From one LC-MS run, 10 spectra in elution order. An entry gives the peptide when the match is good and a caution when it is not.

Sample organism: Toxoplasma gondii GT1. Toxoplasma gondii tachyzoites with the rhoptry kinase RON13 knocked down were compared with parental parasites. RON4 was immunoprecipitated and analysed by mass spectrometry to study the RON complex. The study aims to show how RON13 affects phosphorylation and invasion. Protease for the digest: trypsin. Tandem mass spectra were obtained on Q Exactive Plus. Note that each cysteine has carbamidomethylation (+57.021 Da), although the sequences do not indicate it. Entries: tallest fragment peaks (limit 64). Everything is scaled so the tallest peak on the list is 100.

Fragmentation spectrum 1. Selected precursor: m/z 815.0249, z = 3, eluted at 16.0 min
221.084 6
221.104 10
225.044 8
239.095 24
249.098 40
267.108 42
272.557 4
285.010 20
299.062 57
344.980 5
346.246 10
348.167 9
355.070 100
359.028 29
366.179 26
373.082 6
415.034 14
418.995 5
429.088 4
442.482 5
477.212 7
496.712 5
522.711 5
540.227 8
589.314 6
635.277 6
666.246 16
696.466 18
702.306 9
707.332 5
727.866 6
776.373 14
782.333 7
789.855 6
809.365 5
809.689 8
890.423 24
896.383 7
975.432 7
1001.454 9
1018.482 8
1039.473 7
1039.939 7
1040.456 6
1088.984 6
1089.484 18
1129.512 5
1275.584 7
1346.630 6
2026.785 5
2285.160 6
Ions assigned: 346.246 -> y3 | 776.373 -> y7 | 890.423 -> y8 | 1018.482 -> y9 | 1275.584 -> y11 | 1346.630 -> y12 | 1088.984 -> y20^2 | 267.108 -> b2 | 366.179 -> b3 | 782.333 -> b7 | 896.383 -> b8 | 1001.454 -> y9-NH3 | 1129.512 -> y10-NH3 | 249.098 -> b2-H2O | 348.167 -> b3-H2O | 477.212 -> b4-H2O | 635.277 -> b6-H2O | 496.712 -> b9-H2O^2 | 540.227 -> b10-H2O^2
Call: EHVESAENNSAEQQNGEEDAKK
How sure: 90%
Modified residues: none
Precursor error: -0.1 ppm

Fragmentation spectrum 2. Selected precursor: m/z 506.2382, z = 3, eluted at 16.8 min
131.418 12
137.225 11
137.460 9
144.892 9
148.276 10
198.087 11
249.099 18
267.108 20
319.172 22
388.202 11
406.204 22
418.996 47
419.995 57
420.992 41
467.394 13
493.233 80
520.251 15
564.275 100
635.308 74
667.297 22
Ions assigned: 319.172 -> y3 | 406.204 -> y4 | 493.233 -> y5 | 564.275 -> y6 | 635.308 -> y7 | 267.108 -> b2 | 667.297 -> b6 | 249.099 -> b2-H2O | 520.251 -> b5-H2O
Call: EHLSAESQAASSGSR
How sure: 99%
Modified residues: none
Precursor error: +0.9 ppm

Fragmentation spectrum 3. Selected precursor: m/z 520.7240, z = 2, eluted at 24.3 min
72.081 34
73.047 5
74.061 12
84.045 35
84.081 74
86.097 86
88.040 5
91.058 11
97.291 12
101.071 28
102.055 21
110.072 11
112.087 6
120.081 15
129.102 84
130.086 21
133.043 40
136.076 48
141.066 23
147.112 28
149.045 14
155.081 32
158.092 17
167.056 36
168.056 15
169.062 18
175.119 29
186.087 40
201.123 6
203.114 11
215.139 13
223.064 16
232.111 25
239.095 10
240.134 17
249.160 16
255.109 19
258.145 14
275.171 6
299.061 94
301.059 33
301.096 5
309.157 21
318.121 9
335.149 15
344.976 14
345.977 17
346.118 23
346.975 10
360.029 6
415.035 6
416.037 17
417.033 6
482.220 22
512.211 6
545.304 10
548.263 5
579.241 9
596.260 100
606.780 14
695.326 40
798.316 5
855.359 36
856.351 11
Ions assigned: 175.119 -> y1 | 335.149 -> y2 | 482.220 -> y3 | 596.260 -> y4 | 695.326 -> y5 | 855.359 -> y6 | 186.087 -> b2 | 346.118 -> b3 | 169.062 -> b2-NH3 | 158.092 -> a2 | 318.121 -> a3 | 512.211 -> precursor-NH3^2 | 72.081 -> imm V | 112.087 -> imm R-NH3 | 120.081 -> imm F | 133.043 -> imm C(cam)
Call: ANCVNFCR
How sure: 99%
Modified residues: only the fixed ones
Precursor error: +0.7 ppm

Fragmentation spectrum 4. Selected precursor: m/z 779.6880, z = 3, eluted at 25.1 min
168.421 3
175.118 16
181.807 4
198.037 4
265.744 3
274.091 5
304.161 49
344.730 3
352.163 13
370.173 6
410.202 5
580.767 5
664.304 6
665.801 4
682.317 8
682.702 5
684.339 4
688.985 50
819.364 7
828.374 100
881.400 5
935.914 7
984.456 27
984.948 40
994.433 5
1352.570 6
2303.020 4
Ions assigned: 175.118 -> y1 | 304.161 -> y2 | 828.374 -> y14^2 | 935.914 -> y16^2 | 984.456 -> y17^2 | 370.173 -> b5 | 682.317 -> b8 | 819.364 -> y14-H2O^2 | 352.163 -> b5-H2O | 664.304 -> b8-H2O | 410.202 -> internal-PPSQ
Call: TGGGPPSQPPEMQQPADRSDER
How sure: 60%
Other possibilities: another sequence or form [40%]

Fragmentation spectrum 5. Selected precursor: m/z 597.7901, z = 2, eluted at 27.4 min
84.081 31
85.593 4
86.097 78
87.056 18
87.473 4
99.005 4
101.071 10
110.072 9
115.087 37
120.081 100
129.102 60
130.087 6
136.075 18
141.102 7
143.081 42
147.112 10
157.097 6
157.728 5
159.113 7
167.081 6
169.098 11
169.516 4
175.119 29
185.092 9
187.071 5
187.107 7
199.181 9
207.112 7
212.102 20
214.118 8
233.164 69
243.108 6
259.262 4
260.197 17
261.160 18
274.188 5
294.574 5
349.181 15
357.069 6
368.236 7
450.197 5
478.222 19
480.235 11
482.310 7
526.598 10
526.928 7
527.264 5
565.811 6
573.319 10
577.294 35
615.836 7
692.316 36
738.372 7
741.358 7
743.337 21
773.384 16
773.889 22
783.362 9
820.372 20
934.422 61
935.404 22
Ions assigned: 175.119 -> y1 | 349.181 -> y3 | 478.222 -> y4 | 577.294 -> y5 | 692.316 -> y6 | 820.372 -> y7 | 934.422 -> y8 | 261.160 -> b2 | 233.164 -> a2 | 243.108 -> internal-NQ | 86.097 -> imm L/I | 87.056 -> imm N | 101.071 -> imm Q | 120.081 -> imm F
Call: FLNQDVESSR
How sure: 99%
Modified residues: none
Precursor error: -1.7 ppm

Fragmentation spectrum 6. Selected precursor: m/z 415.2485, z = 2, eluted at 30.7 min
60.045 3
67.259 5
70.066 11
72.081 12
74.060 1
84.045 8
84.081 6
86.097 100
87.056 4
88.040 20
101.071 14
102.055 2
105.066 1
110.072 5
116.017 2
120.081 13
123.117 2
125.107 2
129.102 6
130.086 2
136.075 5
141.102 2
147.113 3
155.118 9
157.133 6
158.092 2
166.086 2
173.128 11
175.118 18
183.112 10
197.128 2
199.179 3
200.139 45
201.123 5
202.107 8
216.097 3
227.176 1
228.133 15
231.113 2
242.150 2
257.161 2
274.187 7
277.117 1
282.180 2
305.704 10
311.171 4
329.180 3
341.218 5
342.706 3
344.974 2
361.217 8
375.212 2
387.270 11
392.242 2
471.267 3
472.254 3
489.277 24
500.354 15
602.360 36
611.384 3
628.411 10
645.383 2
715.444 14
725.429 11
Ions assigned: 175.118 -> y1 | 274.187 -> y2 | 361.217 -> y3 | 489.277 -> y4 | 602.360 -> y5 | 715.444 -> y6 | 228.133 -> b2 | 341.218 -> b3 | 158.092 -> y1-NH3 | 257.161 -> y2-NH3 | 471.267 -> y4-H2O | 472.254 -> y4-NH3 | 87.056 -> a1 | 200.139 -> a2 | 199.179 -> internal-LL-CO | 216.097 -> internal-QS | 227.176 -> internal-LL | 242.150 -> internal-LQ | 311.171 -> internal-LQS-H2O | 329.180 -> internal-LQS | 60.045 -> imm S | 72.081 -> imm V | 84.045 -> imm Q-NH3 | 86.097 -> imm L/I | 101.071 -> imm Q
Call: NLLQSVR
How sure: 99%
Modified residues: none
Precursor error: +0.8 ppm

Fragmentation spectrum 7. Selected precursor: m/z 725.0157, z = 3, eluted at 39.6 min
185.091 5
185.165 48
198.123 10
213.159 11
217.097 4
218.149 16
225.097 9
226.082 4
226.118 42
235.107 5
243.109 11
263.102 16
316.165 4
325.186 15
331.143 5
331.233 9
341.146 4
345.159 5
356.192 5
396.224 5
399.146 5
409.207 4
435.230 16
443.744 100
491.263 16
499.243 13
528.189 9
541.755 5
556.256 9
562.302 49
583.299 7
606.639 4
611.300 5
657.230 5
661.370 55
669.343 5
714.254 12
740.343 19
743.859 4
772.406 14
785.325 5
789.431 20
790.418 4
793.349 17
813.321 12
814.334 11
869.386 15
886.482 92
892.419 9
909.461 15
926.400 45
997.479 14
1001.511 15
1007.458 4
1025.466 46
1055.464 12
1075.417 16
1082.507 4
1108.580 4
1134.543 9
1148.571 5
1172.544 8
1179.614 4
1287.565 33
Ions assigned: 218.149 -> y2 | 331.233 -> y3 | 491.263 -> y4 | 562.302 -> y5 | 661.370 -> y6 | 789.431 -> y7 | 886.482 -> y8 | 443.744 -> y8^2 | 1001.511 -> y9 | 1148.571 -> y10 | 213.159 -> b2 | 611.300 -> b5 | 740.343 -> b6 | 869.386 -> b7 | 926.400 -> b8 | 1025.466 -> b9 | 1172.544 -> b10 | 1287.565 -> b11 | 772.406 -> y7-NH3 | 435.230 -> y8-NH3^2 | 1007.458 -> b9-H2O | 185.165 -> a2 | 583.299 -> a5 | 997.479 -> a9 | 198.123 -> internal-PQ-CO | 226.118 -> internal-PQ | 235.107 -> internal-FD-CO | 263.102 -> internal-FD | 325.186 -> internal-PQV | 331.143 -> internal-VAC | 341.146 -> internal-DPQ | 345.159 -> internal-ACI | 396.224 -> internal-PQVA | 399.146 -> internal-TCH | 528.189 -> internal-TCHE | 556.256 -> internal-PQVAC
Call: VITCHEEGVFDPQVACIAK
How sure: 99%
Modified residues: only the fixed ones
Precursor error: -4.2 ppm

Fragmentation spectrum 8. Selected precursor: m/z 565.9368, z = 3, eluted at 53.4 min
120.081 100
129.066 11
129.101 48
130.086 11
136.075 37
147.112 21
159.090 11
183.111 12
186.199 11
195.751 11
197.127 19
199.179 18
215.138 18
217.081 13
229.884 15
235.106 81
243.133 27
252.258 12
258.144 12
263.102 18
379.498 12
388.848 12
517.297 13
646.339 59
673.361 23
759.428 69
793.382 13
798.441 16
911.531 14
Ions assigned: 147.112 -> y1 | 517.297 -> y4 | 646.339 -> y5 | 759.428 -> y6 | 263.102 -> b2 | 129.101 -> y1-H2O | 130.086 -> y1-NH3 | 258.144 -> y2-NH3 | 235.106 -> a2 | 215.138 -> internal-EI-CO | 217.081 -> internal-SE | 243.133 -> internal-EI | 120.081 -> imm F
Call: DFSESEEILEELQK
How sure: 90%
Modified residues: none
Precursor error: -0.1 ppm

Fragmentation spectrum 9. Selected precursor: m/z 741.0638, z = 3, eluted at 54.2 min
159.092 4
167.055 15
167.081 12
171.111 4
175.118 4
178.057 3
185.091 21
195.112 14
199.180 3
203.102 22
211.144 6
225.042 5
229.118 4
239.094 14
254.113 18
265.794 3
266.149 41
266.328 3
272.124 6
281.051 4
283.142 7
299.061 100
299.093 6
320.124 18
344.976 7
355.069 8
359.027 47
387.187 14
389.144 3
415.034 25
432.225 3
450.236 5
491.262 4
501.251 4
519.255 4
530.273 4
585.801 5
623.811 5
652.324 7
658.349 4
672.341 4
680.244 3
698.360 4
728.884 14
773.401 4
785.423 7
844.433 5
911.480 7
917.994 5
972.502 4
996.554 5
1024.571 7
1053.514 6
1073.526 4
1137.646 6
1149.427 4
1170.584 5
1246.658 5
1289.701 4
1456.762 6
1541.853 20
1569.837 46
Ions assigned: 203.102 -> y2 | 387.187 -> y4 | 652.324 -> y7 | 320.124 -> b3 | 623.811 -> b11^2 | 672.341 -> b12^2 | 1456.762 -> b13 | 728.884 -> b13^2 | 1569.837 -> b14 | 785.423 -> b14^2 | 917.994 -> b17^2 | 185.091 -> y2-H2O | 272.124 -> y3-H2O | 1541.853 -> a14 | 266.149 -> internal-PPA | 450.236 -> internal-PPAPS
Call: FGDLLSSCRPLPILPPAPSSP
How sure: 90%
Modified residues: only the fixed ones
Precursor error: +3.7 ppm

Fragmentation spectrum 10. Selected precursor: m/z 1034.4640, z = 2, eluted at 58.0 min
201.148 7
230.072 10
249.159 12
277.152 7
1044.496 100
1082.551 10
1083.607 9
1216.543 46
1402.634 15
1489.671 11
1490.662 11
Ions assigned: 1044.496 -> y8 | 1216.543 -> y10 | 1402.634 -> y11 | 1489.671 -> y12 | 277.152 -> b2 | 249.159 -> a2 | 1490.662 -> y12 iso1
Call: YLSNTSWGDPMYSIMFR
How sure: 90%
Modified residues: none
Precursor error: -4.6 ppm